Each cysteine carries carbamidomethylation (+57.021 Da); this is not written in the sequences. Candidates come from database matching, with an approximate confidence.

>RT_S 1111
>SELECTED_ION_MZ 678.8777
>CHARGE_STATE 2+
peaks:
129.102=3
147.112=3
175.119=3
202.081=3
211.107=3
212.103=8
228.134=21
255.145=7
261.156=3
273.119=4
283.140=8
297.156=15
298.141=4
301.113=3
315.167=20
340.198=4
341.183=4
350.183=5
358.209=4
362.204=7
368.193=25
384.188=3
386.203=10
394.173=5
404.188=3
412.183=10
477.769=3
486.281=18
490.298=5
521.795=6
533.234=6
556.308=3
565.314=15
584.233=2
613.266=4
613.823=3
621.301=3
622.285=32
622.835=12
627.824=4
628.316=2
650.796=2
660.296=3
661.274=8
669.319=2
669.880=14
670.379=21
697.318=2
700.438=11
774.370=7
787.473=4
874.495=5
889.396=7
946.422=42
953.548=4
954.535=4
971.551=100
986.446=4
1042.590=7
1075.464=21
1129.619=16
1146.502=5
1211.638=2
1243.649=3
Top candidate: INSAPSSPIKTNK
Confidence in the match: very strong
Mods: none
Theoretical neutral mass: 1355.7409 Da
Precursor mass error: -0.0 ppm
Observed mass: 1355.741 Da
Peak assignments:
mz,ion
129.102,y1-H2O
147.112,y1
202.081,NS internal
211.107,b2-NH3
228.134,b2
261.156,y2
273.119,NSA internal
297.156,b3-H2O
298.141,b3-NH3
315.167,b3
358.209,a4
362.204,y3
368.193,b4-H2O
386.203,b4
477.769,y9-NH3^2
486.281,y9^2
490.298,y4
521.795,y10^2
556.308,y11-H2O^2
565.314,y11^2
613.823,y12-NH3^2
669.880,precursor-H2O^2
670.379,precursor-H2O^2+i
700.438,y6
787.473,y7
874.495,y8
953.548,y9-H2O
954.535,y9-NH3
971.551,y9
1042.590,y10
1129.619,y11
1243.649,y12

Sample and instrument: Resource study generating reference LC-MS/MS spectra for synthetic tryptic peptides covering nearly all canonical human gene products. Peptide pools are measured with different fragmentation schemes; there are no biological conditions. Sample conditions: run type: standard. The fragmentation method was HCD. The peptides are synthetic standards.